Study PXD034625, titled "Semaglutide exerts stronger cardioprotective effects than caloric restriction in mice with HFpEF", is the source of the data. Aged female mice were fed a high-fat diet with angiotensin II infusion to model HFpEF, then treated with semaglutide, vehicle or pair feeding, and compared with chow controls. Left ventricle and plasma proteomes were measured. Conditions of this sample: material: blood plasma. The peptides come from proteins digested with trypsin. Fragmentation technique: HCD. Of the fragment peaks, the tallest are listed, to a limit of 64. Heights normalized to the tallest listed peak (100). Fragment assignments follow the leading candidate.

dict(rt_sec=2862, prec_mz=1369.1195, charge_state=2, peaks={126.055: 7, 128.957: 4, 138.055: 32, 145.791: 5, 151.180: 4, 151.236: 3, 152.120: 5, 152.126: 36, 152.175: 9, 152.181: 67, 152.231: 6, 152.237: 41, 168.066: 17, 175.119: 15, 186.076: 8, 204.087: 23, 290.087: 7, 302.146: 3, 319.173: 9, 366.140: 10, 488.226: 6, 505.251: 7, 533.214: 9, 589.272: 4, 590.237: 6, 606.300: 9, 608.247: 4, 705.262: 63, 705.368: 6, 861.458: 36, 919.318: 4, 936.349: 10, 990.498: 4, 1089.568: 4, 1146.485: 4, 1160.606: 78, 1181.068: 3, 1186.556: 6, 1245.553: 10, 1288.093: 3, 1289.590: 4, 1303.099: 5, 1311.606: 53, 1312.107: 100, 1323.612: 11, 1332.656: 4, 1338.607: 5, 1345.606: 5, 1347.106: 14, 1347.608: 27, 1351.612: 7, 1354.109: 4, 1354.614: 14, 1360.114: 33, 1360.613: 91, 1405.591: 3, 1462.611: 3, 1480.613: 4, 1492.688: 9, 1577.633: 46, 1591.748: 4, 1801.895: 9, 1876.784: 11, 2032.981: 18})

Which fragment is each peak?
175.12 -> y1 +R, 319.17 -> y3 +GS, 505.25 -> y4 +W, 606.30 -> y5 +T, 705.37 -> y6 +V, 861.46 -> y8 +GV, 990.50 -> y9 +E, 1089.57 -> y10 +V, 1160.61 -> y11 +A, 1332.66 -> y13 +GD, 1492.69 -> y14 +C(+57.02), 1591.75 -> y15 +V, 1801.90 -> y17 +PL, 2032.98 -> y20 +SGS, 1181.07 -> y23²⁺ +RGD, 1311.61 -> y25²⁺ +TC(+57.02), 533.21 -> b4, 590.24 -> b5 +G, 705.26 -> b6 +D, 936.35 -> b9 +SGS, 1146.49 -> b11 +PL, 1245.55 -> b12 +V, 1405.59 -> b13 +C(+57.02), 1462.61 -> b14 +G, 1577.63 -> b15 +D, 1876.78 -> b18 +AVE, 302.15 -> y3-NH3, 488.23 -> y4-NH3, 589.27 -> y5-NH3, 1303.10 -> y25-NH3²⁺, 919.32 -> b9-NH3, 1360.11 -> precursor-H2O²⁺, 1360.61 -> precursor-NH3²⁺, 1312.11 -> y25²⁺ 13C

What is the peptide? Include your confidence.
DTC(+57.02)RGDSGSPLVC(+57.02)GDAVEGVVTWGSR
Chance of being right: 99%

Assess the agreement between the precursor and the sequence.
The expected m/z is 1369.1189, making the error +0.5 ppm.

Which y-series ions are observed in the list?
y1, y3, y4, y5, y6, y8, y9, y10, y11, y13, y14, y15, y17, y20, y23 and y25.

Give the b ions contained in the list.
b4, b5, b6, b9, b11, b12, b13, b14, b15 and b18.

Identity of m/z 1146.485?
mz=1146.485; ion=b11; description=the first 11 residues (DTCRGDSGSPL), charge 1+